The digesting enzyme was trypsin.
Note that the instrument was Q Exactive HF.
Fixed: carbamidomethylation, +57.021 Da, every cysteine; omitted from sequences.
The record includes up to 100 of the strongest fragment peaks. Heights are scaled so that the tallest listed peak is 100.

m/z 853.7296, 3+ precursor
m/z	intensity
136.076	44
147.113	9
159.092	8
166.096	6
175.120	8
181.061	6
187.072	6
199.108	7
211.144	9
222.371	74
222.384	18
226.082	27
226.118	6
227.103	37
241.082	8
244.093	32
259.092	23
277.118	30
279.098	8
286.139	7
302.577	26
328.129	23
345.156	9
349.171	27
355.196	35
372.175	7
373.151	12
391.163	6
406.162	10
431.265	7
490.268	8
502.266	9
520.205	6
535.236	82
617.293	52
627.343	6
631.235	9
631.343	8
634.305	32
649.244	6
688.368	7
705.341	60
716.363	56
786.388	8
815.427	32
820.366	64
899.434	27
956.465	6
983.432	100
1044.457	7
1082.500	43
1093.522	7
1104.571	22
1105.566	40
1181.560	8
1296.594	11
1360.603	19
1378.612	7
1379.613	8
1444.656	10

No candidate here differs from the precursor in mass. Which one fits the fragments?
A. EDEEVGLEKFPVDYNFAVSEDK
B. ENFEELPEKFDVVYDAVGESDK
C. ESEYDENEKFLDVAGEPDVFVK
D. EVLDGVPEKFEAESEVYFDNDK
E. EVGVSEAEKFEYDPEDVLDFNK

Choice B (ENFEELPEKFDVVYDAVGESDK).

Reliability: 99%
Annotated peaks:
136.076 immonium Y
147.113 y1+
187.072 int DA
199.108 int PE-CO
211.144 int LP
226.082 b2-H2O+
227.103 int PE
241.082 int EE-H2O
244.093 b2+
259.092 int EE
277.118 int FE
279.098 int YD
286.139 int DAV
349.171 y3+
355.196 int PEK
372.175 int EEL
373.151 b3-H2O+
391.163 b3+
406.162 int FEE
490.268 int KFDV
502.266 int PEKF
520.205 b4+
535.236 y5+
617.293 int PEKFD
631.235 b5-H2O+
634.305 y6+
649.244 b5+
705.341 y7+
716.363 int PEKFDV
786.388 y14++
820.366 y8+
899.434 y16++
983.432 y9+
1082.500 y10+
1181.560 y11+
1296.594 y12+
1360.603 b11-H2O+
1378.612 b11+
1379.613 b11+ iso1